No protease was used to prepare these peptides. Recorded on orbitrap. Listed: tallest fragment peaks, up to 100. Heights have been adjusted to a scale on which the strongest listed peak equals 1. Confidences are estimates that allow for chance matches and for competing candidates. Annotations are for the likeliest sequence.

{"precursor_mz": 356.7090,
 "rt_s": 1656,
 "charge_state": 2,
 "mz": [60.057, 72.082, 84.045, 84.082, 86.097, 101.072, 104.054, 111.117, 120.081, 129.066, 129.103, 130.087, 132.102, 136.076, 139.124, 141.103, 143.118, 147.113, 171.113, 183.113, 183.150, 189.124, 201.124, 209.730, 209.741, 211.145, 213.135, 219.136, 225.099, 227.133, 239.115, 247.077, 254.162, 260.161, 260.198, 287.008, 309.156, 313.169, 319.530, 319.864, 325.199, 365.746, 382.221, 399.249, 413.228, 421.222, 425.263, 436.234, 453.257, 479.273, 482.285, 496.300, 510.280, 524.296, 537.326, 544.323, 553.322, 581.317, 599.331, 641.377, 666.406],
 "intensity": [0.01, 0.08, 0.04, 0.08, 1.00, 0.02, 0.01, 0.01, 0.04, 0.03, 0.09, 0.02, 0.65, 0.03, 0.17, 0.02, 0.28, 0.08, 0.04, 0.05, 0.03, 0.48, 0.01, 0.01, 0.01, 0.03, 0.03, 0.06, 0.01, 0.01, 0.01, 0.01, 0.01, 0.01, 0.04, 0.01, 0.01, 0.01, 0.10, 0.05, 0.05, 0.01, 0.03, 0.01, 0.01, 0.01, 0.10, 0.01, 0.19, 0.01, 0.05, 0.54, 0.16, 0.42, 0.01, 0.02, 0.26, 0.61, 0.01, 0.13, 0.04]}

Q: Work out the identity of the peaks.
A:
132.102	y1
189.124	y2
260.161	y3
544.323	y6
641.377	y7
325.199	b3
382.221	b4
453.257	b5
227.133	b5++
524.296	b6
581.317	b7
171.113	y2-H2O
436.234	b5-NH3
141.103	a2
425.263	a5
496.300	a6
553.322	a7
101.072	internal-GA-CO
129.066	internal-GA
254.162	internal-PR
510.280	internal-PRGAAG
86.097	immonium L/I

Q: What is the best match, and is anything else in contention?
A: APRGAAGL
Chance of being right: 99%

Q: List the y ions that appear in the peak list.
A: y1, y2, y3, y6 and y7.